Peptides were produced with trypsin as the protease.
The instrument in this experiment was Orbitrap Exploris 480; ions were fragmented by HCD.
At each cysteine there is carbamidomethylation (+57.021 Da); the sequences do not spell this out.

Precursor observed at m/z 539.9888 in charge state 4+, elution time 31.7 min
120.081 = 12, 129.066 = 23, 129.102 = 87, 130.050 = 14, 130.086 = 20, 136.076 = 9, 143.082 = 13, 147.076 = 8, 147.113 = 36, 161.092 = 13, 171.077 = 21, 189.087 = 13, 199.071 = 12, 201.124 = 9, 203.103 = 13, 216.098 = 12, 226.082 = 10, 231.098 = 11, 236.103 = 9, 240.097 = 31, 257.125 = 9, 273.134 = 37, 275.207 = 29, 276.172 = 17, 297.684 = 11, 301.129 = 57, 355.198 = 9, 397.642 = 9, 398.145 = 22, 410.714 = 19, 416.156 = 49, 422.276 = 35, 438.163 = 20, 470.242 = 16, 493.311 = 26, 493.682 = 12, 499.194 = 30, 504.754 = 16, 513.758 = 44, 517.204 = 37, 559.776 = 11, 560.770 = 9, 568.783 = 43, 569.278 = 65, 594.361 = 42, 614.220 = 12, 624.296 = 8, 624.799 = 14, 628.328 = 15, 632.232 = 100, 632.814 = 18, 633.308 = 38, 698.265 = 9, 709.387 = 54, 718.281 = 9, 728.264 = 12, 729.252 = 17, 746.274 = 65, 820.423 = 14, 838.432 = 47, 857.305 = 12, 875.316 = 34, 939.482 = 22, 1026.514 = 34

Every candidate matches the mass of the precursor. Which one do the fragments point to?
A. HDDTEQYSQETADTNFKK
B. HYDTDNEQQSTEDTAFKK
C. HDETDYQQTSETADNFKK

B fits best.

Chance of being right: 99%
Explained peaks: {"120.08": "imm(F)", "129.10": "y1-H2O", "130.09": "y1-NH3", "136.08": "imm(Y)", "147.11": "y1", "161.09": "internal ST-CO", "171.08": "internal ST-H2O", "189.09": "internal ST", "203.10": "internal TE-CO", "216.10": "internal QS", "231.10": "internal TE", "257.13": "internal QQ", "273.13": "a2", "275.21": "y2", "276.17": "internal FK", "297.68": "y5^2+", "301.13": "b2", "355.20": "y6^2+", "398.15": "b3-H2O", "410.71": "y7-H2O^2+", "416.16": "b3", "422.28": "y3", "438.16": "b7^2+", "470.24": "y8^2+", "493.31": "y4", "493.68": "b8-NH3^2+", "499.19": "b4-H2O", "504.75": "y9-H2O^2+", "513.76": "y9^2+", "517.20": "b4", "568.78": "y10-H2O^2+", "569.28": "y10-NH3^2+", "594.36": "y5", "614.22": "b5-H2O", "632.23": "b5", "632.81": "y11-H2O^2+", "633.31": "y11-NH3^2+", "709.39": "y6", "718.28": "a6", "728.26": "b6-H2O", "729.25": "b6-NH3", "746.27": "b6", "820.42": "y7-H2O", "838.43": "y7", "857.31": "b7-H2O", "875.32": "b7", "939.48": "y8", "1026.51": "y9"}